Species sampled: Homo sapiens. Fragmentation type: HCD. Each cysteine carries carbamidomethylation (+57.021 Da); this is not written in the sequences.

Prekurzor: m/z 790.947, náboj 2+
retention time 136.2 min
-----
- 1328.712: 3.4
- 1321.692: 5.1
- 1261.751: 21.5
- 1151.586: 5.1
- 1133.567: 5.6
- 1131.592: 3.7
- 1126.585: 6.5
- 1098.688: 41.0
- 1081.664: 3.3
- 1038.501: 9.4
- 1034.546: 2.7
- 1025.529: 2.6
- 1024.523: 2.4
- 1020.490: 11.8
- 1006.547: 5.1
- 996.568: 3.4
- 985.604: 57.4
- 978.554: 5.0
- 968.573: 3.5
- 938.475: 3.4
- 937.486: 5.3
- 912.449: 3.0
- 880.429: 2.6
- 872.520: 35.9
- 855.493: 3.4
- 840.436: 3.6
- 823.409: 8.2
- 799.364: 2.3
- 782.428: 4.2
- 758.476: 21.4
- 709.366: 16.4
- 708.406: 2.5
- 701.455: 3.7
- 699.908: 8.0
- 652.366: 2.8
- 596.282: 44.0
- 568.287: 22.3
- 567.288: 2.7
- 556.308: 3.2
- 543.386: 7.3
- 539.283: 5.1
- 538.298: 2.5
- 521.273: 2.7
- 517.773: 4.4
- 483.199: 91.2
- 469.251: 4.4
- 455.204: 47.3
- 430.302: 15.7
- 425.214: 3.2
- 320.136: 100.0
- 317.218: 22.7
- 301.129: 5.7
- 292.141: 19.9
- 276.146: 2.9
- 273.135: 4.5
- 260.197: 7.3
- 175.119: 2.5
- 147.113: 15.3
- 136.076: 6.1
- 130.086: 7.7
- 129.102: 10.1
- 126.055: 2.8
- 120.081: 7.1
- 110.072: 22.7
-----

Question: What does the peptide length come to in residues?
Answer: Number of residues: 15.

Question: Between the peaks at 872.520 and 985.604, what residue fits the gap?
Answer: The gap amounts to 113.084; the matching residue is leucine or isoleucine (L/I) at residue mass 113.084.

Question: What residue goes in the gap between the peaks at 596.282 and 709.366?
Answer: Gap: 113.084 | Match: leucine or isoleucine (L/I) | Residue mass: 113.084

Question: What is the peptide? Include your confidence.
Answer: [Gln->pyro-Glu]-QAHYILNGGTLLGLK
ID confidence: 0.99

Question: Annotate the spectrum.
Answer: 320.14 b3, 483.20 b4, 985.60 y10, 455.20 a4, 596.28 b5, 1098.69 y11, 872.52 y9, 110.07 imm H, 317.22 y3, 568.29 a5, 1261.75 y12, 758.48 y8, 292.14 a3, 709.37 b6, 430.30 y4, 147.11 y1, 1020.49 b10-H2O, 129.10 y1-H2O, 1038.50 b10, 823.41 b7, 699.91 y13++, 130.09 y1-NH3, 260.20 y2, 543.39 y5, 136.08 imm Y, 301.13 internal-HY, 1133.57 b11-H2O, 1321.69 b13, 1151.59 b11, 273.14 internal-HY-CO, 782.43 parent-NH3++, 701.46 y7, 968.57 y10-NH3, 855.49 y9-NH3, 1081.66 y11-NH3, 567.29 b11-H2O++, 880.43 b8

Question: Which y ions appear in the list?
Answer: y1, y2, y3, y4, y5, y7, y8, y9, y10, y11, y12 and y13.

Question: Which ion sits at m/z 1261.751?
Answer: At m/z 1261.751 the ion is y12, which denotes the last 12 residues (YILNGGTLLGLK), charge 1+.

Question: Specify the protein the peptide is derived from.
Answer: Alpha-2-macroglobulin (A2M, P01023), residues 477 to 491.